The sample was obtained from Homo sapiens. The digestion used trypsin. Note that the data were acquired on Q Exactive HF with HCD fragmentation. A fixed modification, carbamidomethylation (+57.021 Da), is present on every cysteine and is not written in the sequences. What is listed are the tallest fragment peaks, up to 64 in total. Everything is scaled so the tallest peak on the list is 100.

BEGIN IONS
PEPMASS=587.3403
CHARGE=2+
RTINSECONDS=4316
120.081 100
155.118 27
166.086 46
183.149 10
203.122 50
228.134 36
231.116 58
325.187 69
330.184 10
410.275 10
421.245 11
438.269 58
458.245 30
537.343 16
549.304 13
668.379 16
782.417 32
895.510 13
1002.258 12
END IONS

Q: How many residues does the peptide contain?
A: It has 10 residues.

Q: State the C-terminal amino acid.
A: Phenylalanine, i.e. F.

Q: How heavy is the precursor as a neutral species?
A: Result 1172.666 Da; calc: (m/z − 1.00728) × 2.

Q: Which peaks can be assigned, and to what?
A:
166.086 → y1 +F
231.116 → b2 +VM
330.184 → b3 +V
458.245 → b4 +Q
668.379 → b6 +PI
782.417 → b7 +N
895.510 → b8 +L
203.122 → a2
228.134 → int. VQ
325.187 → int. VQP
438.269 → int. VQPI
120.081 → imm(F)

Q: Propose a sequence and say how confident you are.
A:
* VMVQPINLIF (99%)

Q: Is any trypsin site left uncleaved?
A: The peptide contains none.

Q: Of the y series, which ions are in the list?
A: y1.

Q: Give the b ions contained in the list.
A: b2, b3, b4, b6, b7 and b8.